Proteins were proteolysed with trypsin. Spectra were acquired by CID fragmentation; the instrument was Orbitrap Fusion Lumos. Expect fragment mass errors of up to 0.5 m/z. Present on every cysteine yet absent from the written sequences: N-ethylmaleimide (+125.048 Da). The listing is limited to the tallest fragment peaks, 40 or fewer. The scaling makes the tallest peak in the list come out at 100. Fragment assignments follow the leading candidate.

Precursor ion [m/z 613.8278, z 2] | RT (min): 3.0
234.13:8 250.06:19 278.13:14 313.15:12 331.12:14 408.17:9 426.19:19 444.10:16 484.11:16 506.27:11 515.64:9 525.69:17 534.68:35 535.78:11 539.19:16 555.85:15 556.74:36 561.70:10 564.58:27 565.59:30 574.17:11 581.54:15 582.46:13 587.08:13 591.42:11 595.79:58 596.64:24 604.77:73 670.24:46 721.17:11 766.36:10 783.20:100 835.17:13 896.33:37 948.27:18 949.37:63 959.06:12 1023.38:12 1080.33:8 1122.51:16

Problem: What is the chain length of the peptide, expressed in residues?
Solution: 12 residues long.

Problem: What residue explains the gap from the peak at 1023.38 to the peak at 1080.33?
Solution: The spacing comes out at 56.95. That corresponds to glycine (G), residue mass 57.02.

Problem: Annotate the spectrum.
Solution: y6 670.24 | y7 783.20 | y8 896.33 | y9^2 484.11 | y10^2 534.68 | b4 331.12 | b5 444.10 | b10 1023.38 | b11 1080.33 | b4-H2O 313.15 | b5-H2O 426.19 | b6-H2O or y5-NH3 539.19 | parent-H2O^2 604.77

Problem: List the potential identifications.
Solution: GTTAIINTNHGK (very strong)

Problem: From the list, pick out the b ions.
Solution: b4, b5, b10 and b11.

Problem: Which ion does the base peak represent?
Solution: The ion observed at m/z 783.20 is y7. It represents the last 7 residues (INTNHGK), charge 1+.

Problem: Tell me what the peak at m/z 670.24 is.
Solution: m/z 670.24 is y6: the last 6 residues (NTNHGK), charge 1+.